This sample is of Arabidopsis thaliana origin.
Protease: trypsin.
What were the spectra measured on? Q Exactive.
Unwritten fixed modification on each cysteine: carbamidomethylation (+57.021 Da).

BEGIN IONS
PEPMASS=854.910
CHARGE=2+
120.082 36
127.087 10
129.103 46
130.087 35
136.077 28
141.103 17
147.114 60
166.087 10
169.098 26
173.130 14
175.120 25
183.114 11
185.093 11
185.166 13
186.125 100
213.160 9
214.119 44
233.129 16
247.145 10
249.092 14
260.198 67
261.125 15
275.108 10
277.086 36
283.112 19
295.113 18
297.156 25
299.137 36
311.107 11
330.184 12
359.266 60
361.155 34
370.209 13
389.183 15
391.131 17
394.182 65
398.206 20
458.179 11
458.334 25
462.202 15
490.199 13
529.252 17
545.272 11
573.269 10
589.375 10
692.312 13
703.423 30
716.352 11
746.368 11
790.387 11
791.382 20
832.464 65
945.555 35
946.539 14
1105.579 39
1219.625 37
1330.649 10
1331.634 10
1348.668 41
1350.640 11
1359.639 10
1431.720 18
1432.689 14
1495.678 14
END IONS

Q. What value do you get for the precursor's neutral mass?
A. Taking the proton mass 1.00728 off the m/z and then multiplying by 2 gives 1707.805 Da.

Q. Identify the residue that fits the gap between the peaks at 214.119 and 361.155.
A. Between the peaks lies a gap of 147.036, matching methionine (M) with oxidation, for which the residue mass is 147.035.

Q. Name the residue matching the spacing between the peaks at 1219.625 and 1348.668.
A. Difference 129.043, in line with glutamate (E) (residue mass 129.043).

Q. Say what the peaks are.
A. 147.114 is y(1) | 260.198 is y(2) | 359.266 is y(3) | 458.334 is y(4) | 589.375 is y(5) | 703.423 is y(6) | 832.464 is y(7) | 945.555 is y(8) | 1105.579 is y(9) | 1219.625 is y(10) | 1348.668 is y(11) | 214.119 is b(2) | 361.155 is b(3) | 490.199 is b(4) | 129.103 is y(1)-H2O | 130.087 is y(1)-NH3 | 1330.649 is y(11)-H2O | 1331.634 is y(11)-NH3 | 297.156 is b(3)-CH4SO | 186.125 is a(2) | 462.202 is a(4) | 185.166 is internal-VL-CO | 213.160 is internal-VL | 249.092 is internal-M[Oxidation]E-CO | 277.086 is internal-M[Oxidation]E | 330.184 is internal-MVV | 391.131 is internal-M[Oxidation]EN

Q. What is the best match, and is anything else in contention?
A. NVM[Oxidation]ENCIENMVVLK (confidence 0.99)

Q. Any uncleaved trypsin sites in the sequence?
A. There are none.

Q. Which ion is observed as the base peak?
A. Ion: a(2). m/z: 186.125. Corresponds to the first 2 residues (NV), charge 1+, minus CO.